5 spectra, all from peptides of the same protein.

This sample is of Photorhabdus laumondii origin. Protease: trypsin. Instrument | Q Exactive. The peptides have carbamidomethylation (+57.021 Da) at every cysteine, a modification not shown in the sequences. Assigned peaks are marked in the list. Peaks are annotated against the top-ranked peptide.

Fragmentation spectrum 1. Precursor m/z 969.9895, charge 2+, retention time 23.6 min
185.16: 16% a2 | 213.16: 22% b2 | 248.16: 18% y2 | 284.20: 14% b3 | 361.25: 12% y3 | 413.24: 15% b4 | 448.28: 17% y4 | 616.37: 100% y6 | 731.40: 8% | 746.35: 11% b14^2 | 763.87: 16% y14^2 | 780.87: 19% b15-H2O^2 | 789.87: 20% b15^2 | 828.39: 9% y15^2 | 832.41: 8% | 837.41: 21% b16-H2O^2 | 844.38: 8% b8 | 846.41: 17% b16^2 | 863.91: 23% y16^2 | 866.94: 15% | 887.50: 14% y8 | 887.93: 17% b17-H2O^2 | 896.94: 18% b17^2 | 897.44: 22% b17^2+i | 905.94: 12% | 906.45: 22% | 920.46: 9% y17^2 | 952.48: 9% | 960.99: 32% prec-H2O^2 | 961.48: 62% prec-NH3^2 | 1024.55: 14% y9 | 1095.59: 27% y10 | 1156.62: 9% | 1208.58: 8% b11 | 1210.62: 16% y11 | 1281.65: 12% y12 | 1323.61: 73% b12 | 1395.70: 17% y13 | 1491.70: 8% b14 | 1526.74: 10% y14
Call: VLAEMNADAHRDPASLTK
Est. probability: 0.99

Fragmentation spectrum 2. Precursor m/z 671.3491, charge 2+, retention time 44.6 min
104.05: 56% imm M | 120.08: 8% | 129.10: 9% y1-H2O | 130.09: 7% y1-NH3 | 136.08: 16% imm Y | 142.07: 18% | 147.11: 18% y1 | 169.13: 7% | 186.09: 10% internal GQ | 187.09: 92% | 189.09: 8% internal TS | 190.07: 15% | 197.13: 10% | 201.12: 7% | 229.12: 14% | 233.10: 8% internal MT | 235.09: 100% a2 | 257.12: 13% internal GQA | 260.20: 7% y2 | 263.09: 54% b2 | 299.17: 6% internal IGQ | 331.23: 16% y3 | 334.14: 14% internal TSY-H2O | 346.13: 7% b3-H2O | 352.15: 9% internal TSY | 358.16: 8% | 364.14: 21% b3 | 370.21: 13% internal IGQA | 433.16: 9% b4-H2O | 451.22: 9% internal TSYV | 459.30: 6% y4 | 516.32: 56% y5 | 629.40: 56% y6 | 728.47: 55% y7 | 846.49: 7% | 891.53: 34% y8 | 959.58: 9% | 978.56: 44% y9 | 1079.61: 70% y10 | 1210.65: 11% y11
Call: MMTSYVIGQAIK
Est. probability: 0.99

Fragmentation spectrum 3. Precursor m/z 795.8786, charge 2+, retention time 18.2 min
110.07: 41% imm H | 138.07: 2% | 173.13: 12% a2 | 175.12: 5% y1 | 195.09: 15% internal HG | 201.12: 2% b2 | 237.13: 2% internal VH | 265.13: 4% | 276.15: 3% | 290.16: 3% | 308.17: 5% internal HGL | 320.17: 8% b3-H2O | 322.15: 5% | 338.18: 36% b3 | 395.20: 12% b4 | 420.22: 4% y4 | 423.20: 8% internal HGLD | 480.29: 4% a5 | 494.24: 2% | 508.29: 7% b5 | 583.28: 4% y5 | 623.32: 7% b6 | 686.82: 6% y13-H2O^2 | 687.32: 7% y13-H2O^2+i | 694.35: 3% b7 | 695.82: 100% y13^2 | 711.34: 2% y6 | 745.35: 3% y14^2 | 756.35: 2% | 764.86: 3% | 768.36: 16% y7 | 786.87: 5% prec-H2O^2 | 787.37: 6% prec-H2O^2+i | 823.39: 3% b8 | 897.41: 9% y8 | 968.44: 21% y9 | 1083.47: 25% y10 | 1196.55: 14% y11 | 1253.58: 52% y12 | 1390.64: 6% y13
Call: TVHGLDAEGQYSSAR
Est. probability: 0.99

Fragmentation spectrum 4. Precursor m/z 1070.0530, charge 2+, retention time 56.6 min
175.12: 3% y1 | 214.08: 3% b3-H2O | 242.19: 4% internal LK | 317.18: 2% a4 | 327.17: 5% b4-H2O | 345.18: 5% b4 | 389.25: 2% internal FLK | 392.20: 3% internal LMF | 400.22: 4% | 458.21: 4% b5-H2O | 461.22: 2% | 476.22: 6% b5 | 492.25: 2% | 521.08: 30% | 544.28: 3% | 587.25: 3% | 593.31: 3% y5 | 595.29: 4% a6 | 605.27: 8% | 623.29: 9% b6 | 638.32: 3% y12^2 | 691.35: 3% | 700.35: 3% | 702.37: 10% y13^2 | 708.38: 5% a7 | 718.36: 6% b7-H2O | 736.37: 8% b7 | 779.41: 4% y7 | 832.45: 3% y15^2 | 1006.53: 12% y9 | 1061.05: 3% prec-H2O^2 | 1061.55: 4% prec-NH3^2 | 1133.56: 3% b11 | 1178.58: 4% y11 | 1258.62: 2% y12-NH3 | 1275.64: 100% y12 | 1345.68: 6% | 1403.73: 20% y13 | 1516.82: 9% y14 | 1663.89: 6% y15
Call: GSSLMFLKPGDQVSVSMLSR
Est. probability: 0.99

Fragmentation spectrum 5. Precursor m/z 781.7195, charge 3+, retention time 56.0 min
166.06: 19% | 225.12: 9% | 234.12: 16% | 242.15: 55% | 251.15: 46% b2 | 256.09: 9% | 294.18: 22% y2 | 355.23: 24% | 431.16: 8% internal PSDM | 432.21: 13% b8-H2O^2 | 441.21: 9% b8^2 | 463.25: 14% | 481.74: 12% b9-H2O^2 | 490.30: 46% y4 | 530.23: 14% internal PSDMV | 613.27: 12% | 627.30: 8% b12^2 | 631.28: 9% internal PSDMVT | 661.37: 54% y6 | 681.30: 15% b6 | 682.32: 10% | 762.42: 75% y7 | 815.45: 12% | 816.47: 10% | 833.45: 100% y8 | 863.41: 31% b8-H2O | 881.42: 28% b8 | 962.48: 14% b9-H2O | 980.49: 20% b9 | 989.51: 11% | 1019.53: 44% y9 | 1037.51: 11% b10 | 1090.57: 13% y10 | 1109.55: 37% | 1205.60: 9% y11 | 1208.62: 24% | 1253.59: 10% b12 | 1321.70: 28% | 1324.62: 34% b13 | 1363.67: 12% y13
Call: IHPSDMVTVGTDAWATGNPVFK
Est. probability: 0.99
Looks chimeric with: IQLVGDDLFVTNTK, charge 2, m/z 781.93; its peaks: 242.15: b2, 355.23: b3, 463.25: y4, 1109.55: y10, 1208.62: y11, 1321.70: y12

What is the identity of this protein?
serine-type D-Ala-D-Ala carboxypeptidase (dacA, A0A6L9JNS6).

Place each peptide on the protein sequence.
VLAEMNADAHRDPASLTK (59-76), MMTSYVIGQAIK (77-88), IHPSDMVTVGTDAWATGNPVFK (92-113), GSSLMFLKPGDQVSVSMLSR (114-133), TVHGLDAEGQYSSAR (178-192).

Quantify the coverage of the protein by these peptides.
The protein has 403 residues and they cover 87 of them (22%).